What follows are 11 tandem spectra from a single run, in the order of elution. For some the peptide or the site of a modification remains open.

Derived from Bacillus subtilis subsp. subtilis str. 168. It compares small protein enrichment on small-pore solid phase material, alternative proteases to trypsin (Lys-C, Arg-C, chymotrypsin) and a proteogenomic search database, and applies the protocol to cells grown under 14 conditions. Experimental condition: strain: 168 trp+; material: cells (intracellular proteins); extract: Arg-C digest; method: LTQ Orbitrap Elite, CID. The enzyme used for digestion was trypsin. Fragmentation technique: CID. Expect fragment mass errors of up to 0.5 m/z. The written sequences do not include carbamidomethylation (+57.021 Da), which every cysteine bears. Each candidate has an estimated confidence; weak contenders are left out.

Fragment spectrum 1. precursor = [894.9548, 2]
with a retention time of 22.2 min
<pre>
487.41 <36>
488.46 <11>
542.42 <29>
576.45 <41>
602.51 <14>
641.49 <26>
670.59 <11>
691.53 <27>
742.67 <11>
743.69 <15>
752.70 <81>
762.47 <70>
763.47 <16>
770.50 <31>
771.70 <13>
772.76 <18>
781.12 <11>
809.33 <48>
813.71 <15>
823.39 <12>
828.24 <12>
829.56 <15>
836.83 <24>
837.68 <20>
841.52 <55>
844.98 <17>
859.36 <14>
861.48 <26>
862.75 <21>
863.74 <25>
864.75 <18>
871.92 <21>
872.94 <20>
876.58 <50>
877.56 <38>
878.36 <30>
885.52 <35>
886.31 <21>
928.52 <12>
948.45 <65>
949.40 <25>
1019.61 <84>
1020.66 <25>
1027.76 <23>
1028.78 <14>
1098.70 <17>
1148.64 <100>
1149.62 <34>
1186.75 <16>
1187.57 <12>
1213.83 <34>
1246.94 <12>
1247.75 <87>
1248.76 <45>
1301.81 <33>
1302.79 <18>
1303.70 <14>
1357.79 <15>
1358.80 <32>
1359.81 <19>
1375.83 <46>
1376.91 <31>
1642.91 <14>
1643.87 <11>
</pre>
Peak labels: 576.45 = y(5) | 691.53 = y(6) +N[+0.9840] | 762.47 = y(7) +A | 861.48 = y(8) +V | 948.45 = y(9) +S | 1019.61 = y(10) +A | 1148.64 = y(11) +E | 1247.75 = y(12) +V | 1375.83 = y(13) +Q | 809.33 = y(15)++ +IK | 542.42 = b(5) | 641.49 = b(6) +V | 770.50 = b(7) +E | 841.52 = b(8) +A | 928.52 = b(9) +S | 1027.76 = b(10) +V | 1098.70 = b(11) +A | 1213.83 = b(12) +N[+0.9840] | 1642.91 = b(16) | 1357.79 = y(13)-H2O | 742.67 = a(7) | 752.70 = y(14)++ or b(7)-H2O | 763.47 = y(7) isotope | 771.70 = b(7) isotope | 949.40 = y(9) isotope | 1020.66 = y(10) isotope | 1028.78 = b(10) isotope | 1149.62 = y(11) isotope | 1248.76 = y(12) isotope | 1376.91 = y(13) isotope | 1643.87 = b(16) isotope
Peptide call: TAIKQVEASVAN[+0.9840]NEADK
Posterior probability: 95%
Theoretical neutral mass: 1787.8901 Da; Mass error: +2.8 ppm; Bonds covered: 11 of 16

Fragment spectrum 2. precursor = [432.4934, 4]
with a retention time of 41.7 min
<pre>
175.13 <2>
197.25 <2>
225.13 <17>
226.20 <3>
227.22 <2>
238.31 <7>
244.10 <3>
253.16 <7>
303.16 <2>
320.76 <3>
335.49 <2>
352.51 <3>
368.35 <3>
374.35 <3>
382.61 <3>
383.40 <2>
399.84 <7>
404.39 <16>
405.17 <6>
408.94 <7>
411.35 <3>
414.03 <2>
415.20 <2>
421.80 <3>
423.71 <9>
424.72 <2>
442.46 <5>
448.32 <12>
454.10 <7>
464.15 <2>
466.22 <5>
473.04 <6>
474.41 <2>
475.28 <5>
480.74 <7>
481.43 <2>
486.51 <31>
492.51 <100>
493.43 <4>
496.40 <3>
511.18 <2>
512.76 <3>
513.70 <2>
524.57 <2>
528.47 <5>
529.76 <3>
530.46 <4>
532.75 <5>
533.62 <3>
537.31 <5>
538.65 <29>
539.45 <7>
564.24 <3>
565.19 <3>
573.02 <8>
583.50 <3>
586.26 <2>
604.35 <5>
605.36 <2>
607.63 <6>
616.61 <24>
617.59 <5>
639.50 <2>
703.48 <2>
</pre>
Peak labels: 303.16 = y(2) +KR | 374.35 = y(3) +A | 475.28 = y(4) +T | 604.35 = y(5) +E | 616.61 = y(11)++ | 492.51 = y(13)+++ +DQ | 253.16 = b(2) +[+26.0157]-IL | 368.35 = b(3) +D | 496.40 = b(4) +Q | 486.51 = y(13)-H2O+++ | 225.13 = a(2) | 605.36 = y(5) isotope
Peptide call: [+26.0157]-ILDQSAEKIVETAKR
Posterior probability: 85%
Theoretical neutral mass: 1725.9625 Da; Mass error: -10.4 ppm; Bonds covered: 7 of 14

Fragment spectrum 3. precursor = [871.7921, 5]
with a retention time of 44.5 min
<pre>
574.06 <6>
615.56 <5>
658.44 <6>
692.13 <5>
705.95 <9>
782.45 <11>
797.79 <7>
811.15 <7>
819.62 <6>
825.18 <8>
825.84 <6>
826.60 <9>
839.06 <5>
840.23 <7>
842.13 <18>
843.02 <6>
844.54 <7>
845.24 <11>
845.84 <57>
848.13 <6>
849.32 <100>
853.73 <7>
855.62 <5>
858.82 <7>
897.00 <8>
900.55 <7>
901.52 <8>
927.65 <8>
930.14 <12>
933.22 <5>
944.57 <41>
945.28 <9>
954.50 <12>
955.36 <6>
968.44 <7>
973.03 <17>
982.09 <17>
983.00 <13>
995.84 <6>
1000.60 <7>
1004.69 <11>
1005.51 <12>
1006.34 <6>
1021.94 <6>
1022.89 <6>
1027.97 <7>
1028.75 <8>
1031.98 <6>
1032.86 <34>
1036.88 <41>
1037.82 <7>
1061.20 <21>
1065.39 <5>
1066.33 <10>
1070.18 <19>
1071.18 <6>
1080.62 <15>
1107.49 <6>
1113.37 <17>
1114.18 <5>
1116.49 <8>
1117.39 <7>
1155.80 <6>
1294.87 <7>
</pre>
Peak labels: 954.50 = y(15)++ | 1036.88 = y(25)+++ | 705.95 = b(12)++ | 1005.51 = b(17)++
Peptide call: LPQEAVNHQETYLNQDELTSHIQ[+0.9840]AYDEQ[+0.9840]MSEYMNKR
Posterior probability: 15%
Lower-ranked matches: LPQEAVN[+0.9840]HQETYLNQDELTSHIQAYDEQMSEYMNKR as its M+1 isotope [10%]; LPQEAVNHQETYLNQDELTSHIQ[+0.9840]AYDEQMSEYMNKR as its M+1 isotope [10%]

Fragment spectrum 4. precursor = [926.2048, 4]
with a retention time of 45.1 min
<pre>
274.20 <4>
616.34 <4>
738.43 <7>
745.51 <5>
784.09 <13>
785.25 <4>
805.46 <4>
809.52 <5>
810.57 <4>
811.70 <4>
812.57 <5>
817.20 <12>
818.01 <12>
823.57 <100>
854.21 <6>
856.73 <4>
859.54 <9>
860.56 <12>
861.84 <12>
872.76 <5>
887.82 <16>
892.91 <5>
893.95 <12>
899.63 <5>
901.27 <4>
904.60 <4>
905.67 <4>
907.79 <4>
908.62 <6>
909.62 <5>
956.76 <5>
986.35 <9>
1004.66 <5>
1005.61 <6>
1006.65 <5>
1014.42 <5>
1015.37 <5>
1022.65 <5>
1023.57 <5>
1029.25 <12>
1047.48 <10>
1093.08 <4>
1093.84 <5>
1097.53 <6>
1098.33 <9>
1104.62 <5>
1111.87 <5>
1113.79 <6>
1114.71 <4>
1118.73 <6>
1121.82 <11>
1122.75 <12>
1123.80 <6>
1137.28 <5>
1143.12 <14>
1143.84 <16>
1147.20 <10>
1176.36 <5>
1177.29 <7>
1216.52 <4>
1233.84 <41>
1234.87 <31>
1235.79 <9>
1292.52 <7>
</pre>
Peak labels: 274.20 = y(2) +VR | 616.34 = y(5) +VQD | 745.51 = y(6) +E | 860.56 = y(7) +N[+0.9840] | 1023.57 = y(8) +Y | 1014.42 = y(17)++ | 1121.82 = y(20)++ +GSA | 823.57 = y(22)+++ +PQ | 861.84 = y(23)+++ +D | 1047.48 = y(28)+++ | 1147.20 = y(31)+++ +VSL | 1118.73 = b(10) | 1233.84 = b(11) +D | 1111.87 = b(21)++ | 986.35 = b(27)+++ | 1029.25 = b(28)+++ +E
Peptide call: VYVSLKESVLDPQGSAVQHALHSMTYN[+0.9840]EVQDVR as its M+1 isotope
Posterior probability: 20%
Lower-ranked matches: VYVSLKESVLDPQ[+0.9840]GSAVQHALHSMTYN[+0.9840]EVQDVR [20%]; VYVSLKESVLDPQ[+0.9840]GSAVQ[+0.9840]HALHSMTYNEVQDVR [15%]; VYVSLKESVLDPQGSAVQ[+0.9840]HALHSMTYN[+0.9840]EVQDVR [10%]

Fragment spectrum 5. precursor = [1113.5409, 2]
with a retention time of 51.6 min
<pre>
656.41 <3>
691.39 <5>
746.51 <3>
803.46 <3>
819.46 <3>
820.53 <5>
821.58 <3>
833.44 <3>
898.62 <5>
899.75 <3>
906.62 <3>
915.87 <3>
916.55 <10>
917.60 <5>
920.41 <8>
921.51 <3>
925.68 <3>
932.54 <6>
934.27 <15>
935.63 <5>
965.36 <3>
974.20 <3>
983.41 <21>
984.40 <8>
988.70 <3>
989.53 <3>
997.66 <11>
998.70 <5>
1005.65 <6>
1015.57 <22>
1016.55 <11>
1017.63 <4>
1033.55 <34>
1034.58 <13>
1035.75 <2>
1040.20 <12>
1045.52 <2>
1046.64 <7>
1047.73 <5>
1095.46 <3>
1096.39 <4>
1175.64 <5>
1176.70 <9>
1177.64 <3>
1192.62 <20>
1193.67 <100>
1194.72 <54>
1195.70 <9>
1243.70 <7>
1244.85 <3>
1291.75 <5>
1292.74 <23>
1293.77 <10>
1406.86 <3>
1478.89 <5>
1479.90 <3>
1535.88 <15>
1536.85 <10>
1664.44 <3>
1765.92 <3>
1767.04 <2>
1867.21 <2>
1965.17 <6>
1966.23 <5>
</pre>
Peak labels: 820.53 = y(7) | 983.41 = y(8) +Y | 1193.67 = y(10) +PI | 1292.74 = y(11) +V | 1478.89 = y(12) +W | 1765.92 = y(15) +TEG | 1033.55 = b(9) | 1243.70 = b(11) +PI | 1406.86 = b(12) +Y | 1965.17 = b(17) | 1040.20 = b(18)++ +N | 803.46 = y(7)-NH3 | 1175.64 = y(10)-H2O | 1176.70 = y(10)-NH3 | 916.55 = b(8)-H2O | 1015.57 = b(9)-H2O | 906.62 = a(8) | 1005.65 = a(9) | 934.27 = y(16)++ or b(8) | 1535.88 = y(13) or b(13) | 821.58 = y(7) isotope | 917.60 = b(8)-H2O isotope | 984.40 = y(8) isotope | 1016.55 = b(9)-H2O isotope | 1034.58 = b(9) isotope | 1177.64 = y(10)-NH3 isotope | 1194.72 = y(10) isotope | 1244.85 = b(11) isotope | 1293.77 = y(11) isotope | 1479.90 = y(12) isotope | 1767.04 = y(15) isotope
Peptide call: IFVTTEGWVPIYEKDSVNQ[+0.9840]
Posterior probability: 70%
Lower-ranked matches: IFVTTEGWVPIYEKDSVN[+0.9840]Q [30%]
Localization is not certain.

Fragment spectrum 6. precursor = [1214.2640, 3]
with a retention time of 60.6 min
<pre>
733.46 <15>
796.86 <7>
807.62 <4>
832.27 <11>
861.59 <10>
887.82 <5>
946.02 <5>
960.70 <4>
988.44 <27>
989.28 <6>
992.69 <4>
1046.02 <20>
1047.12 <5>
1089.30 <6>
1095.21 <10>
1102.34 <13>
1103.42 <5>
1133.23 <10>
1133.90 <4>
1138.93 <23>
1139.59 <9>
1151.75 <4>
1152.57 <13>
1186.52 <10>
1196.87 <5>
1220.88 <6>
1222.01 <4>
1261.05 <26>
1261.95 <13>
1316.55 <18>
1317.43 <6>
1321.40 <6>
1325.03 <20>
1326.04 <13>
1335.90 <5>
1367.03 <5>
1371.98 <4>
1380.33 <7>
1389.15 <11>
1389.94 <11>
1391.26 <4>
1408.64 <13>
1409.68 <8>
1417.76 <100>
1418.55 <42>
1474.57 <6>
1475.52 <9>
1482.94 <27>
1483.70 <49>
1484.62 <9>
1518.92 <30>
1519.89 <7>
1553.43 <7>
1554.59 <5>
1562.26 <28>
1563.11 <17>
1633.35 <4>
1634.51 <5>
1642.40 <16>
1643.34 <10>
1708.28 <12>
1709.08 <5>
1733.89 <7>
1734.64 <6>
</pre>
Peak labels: 733.46 = y(6) | 861.59 = y(7) +K | 960.70 = y(8) +V | 1335.90 = y(11) +DFI | 832.27 = y(15)++ | 988.44 = y(18)++ +AIQ[+0.9840] | 1046.02 = y(19)++ +D | 1152.57 = y(21)++ +VI | 1261.05 = y(23)++ +SM | 1325.03 = y(24)++ +Q | 1389.15 = y(25)++ +Q | 1417.76 = y(26)++ +G | 1483.70 = y(27)++ +M | 1518.92 = y(28)++ +A | 1562.26 = y(29)++ +S | 1642.40 = y(30)++ +C | 1095.21 = y(30)+++ | 1708.28 = y(31)++ +M | 1138.93 = y(31)+++ | 1733.89 = b(32)++ | 1380.33 = y(25)-H2O++ | 1553.43 = y(29)-H2O++ | 1633.35 = y(30)-H2O++ | 1102.34 = b(10)-H2O or y(20)++
Peptide call: IIMCSAMGQQSMVIDAIQ[+0.9840]AGAKDFIVKPFQADR
Posterior probability: 65%
Lower-ranked matches: IIMCSAMGQQ[+0.9840]SMVIDAIQAGAKDFIVKPFQADR [5%]
Localization is not certain.

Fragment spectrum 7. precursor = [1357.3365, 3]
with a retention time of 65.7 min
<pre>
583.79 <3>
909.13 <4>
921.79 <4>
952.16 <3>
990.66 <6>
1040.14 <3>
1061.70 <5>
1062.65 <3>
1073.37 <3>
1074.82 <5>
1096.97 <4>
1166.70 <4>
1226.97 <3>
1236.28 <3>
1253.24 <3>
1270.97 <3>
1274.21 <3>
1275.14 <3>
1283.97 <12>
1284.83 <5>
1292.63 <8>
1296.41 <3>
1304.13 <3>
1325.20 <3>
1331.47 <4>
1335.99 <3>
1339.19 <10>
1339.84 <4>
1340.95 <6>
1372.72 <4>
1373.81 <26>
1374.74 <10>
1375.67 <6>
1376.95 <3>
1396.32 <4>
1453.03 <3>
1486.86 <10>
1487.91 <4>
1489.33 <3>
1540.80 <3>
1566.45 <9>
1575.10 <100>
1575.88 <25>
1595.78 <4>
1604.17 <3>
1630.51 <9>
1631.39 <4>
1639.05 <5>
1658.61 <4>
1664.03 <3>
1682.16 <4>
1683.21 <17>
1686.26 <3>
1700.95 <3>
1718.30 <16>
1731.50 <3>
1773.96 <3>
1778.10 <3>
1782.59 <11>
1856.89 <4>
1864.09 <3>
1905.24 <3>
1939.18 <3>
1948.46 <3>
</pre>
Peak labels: 990.66 = y(10) | 1061.70 = y(11) +A | 1373.81 = y(14) +PNT | 1486.86 = y(15) +L | 1700.95 = y(17) +TL | 1864.09 = y(18) +Y | 1096.97 = y(21)++ +LSK | 1339.84 = y(25)++ | 1396.32 = y(26)++ +L | 1575.10 = y(29)++ +PNF | 1683.21 = y(31)++ +SQ | 1718.30 = y(32)++ +A | 1236.28 = b(21)++ | 1540.80 = b(27)++ | 1566.45 = y(29)-H2O++ | 1630.51 = y(30)-H2O++ | 1283.97 = b(22)-H2O++ | 1062.65 = y(11) isotope | 1487.91 = y(15) isotope
Peptide call: MNIFEASQPNFLEQ[+0.9840]LDLSKYTLLPNTAGASTAEEAVR
Posterior probability: 70%
Lower-ranked matches: MNIFEASQPN[+0.9840]FLEQLDLSKYTLLPNTAGASTAEEAVR [10%]
Localization is not certain.

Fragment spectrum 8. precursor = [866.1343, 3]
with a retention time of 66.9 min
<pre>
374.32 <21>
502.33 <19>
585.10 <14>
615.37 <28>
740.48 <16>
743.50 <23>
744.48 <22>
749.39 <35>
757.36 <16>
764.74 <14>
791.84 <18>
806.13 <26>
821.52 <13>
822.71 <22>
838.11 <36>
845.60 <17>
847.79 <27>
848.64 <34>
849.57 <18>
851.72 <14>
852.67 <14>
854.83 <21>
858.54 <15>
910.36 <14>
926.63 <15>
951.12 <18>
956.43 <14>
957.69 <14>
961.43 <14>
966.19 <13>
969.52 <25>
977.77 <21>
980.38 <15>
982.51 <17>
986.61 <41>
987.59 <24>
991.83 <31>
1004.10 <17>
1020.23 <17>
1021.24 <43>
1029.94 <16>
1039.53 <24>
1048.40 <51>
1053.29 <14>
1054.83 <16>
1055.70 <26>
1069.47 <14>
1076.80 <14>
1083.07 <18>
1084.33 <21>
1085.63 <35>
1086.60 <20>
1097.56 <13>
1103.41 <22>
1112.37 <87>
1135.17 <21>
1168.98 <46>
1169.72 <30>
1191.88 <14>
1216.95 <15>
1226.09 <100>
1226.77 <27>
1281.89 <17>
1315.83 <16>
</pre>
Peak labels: 374.32 = y(3) +NLK | 502.33 = y(4) +Q | 615.37 = y(5) +L | 744.48 = y(6) +Q[+0.9840] | 858.54 = y(7) +N | 986.61 = y(8) +Q | 1315.83 = y(11) +SEI | 1055.70 = b(10) | 585.10 = b(11)++ +I | 1281.89 = b(12) +I | 749.39 = b(14)++ +SE | 806.13 = b(15)++ +I | 991.83 = b(18)++ +QNQ[+0.9840] | 1048.40 = b(19)++ +L | 1112.37 = b(20)++ +Q | 1168.98 = b(21)++ +N | 1226.09 = b(22)++ +L | 969.52 = y(8)-NH3 | 740.48 = b(14)-H2O++ | 987.59 = y(8) isotope
Peptide call: LVLSKEGAEQIISEIQNQ[+0.9840]LQNLK
Posterior probability: 50%
Lower-ranked matches: LVLSKEGAEQIISEIQN[+0.9840]QLQNLK [45%]
Localization is not certain.

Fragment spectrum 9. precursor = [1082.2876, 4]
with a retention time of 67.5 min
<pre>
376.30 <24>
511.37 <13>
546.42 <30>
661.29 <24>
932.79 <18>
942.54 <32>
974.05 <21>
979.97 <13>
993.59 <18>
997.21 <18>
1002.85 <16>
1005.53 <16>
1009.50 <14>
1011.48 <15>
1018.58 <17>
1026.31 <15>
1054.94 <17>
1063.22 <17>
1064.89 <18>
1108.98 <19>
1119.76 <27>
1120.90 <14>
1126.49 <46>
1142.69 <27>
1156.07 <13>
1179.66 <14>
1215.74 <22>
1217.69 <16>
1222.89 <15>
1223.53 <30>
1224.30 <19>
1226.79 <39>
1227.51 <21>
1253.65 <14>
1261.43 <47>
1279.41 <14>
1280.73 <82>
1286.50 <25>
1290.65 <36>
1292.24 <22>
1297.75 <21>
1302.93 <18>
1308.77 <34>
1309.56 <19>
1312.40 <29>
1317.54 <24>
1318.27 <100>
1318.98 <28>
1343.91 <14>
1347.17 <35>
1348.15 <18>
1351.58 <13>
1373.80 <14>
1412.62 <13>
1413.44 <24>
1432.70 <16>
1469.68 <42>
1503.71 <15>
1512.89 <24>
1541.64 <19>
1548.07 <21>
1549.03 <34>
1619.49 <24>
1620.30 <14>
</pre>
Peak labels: nothing assigned
Peptide call: unidentified

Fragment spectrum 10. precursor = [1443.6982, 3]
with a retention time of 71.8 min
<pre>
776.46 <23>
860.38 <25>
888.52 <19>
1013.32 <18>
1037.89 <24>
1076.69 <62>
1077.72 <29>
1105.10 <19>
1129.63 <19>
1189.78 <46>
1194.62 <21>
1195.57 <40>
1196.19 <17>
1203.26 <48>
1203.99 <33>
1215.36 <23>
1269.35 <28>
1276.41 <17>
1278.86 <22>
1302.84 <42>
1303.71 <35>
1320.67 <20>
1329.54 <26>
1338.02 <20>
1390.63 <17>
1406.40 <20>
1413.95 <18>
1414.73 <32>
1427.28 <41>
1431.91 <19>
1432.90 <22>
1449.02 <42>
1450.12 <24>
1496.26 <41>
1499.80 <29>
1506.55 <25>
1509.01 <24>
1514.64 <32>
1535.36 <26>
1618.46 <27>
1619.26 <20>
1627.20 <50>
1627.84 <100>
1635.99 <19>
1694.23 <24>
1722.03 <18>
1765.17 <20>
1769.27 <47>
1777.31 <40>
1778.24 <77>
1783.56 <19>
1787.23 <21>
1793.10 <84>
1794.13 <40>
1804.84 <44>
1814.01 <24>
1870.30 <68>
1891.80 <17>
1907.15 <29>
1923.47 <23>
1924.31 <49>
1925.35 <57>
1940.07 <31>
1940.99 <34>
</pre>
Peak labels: 888.52 = y(8) | 1076.69 = y(10) +ST | 1189.78 = y(11) +I | 1302.84 = y(12) +L | 1431.91 = y(13) +E | 1195.57 = y(22)++ | 1269.35 = y(23)++ +M[+15.9949] | 1449.02 = y(26)++ +EMV | 1765.17 = y(32)++ | 1793.10 = b(17) | 1940.07 = b(18) +M[+15.9949] | 1105.10 = b(21)++ +PGD | 1514.64 = b(28)++ | 1627.20 = b(30)++ +LI | 1778.24 = b(33)++ +STI | 1870.30 = b(35)++ +AI | 1413.95 = y(13)-H2O | 1618.46 = b(30)-H2O++ | 1077.72 = y(10) isotope | 1303.71 = y(12) isotope | 1432.90 = y(13) isotope | 1794.13 = b(17) isotope | 1940.99 = b(18) isotope
Peptide call: TTDVTGIIHLPEGVEMVM[+15.9949]PGDNTEMN[+0.9840]VELISTIAIEEGTR
Posterior probability: 50%
Lower-ranked matches: TTDVTGIIHLPEGVEM[+15.9949]VMPGDNTEMN[+0.9840]VELISTIAIEEGTR [15%]; TTDVTGIIHLPEGVEMVMPGDN[+0.9840]TEM[+15.9949]NVELISTIAIEEGTR [10%]; TTDVTGIIHLPEGVEMVMPGDNTEM[+15.9949]NVELISTIAIEEGTR as its M+1 isotope [5%]

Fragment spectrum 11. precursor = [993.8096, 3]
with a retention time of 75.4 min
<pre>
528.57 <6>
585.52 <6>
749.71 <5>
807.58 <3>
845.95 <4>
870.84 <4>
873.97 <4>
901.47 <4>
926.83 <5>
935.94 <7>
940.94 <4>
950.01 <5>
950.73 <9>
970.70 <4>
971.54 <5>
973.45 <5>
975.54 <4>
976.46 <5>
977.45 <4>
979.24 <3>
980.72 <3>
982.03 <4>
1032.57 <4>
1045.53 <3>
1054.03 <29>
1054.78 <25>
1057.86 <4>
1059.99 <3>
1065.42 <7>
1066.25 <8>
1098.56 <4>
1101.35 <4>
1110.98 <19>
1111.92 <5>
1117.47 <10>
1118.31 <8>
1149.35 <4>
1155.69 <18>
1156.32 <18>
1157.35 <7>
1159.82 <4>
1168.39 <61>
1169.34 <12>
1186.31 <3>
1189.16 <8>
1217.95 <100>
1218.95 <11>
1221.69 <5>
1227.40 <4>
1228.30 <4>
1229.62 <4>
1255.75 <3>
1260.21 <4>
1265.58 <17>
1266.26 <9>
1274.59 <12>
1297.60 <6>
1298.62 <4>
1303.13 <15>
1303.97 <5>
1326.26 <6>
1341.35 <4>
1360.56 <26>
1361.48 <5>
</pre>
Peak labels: nothing assigned
Peptide call: unidentified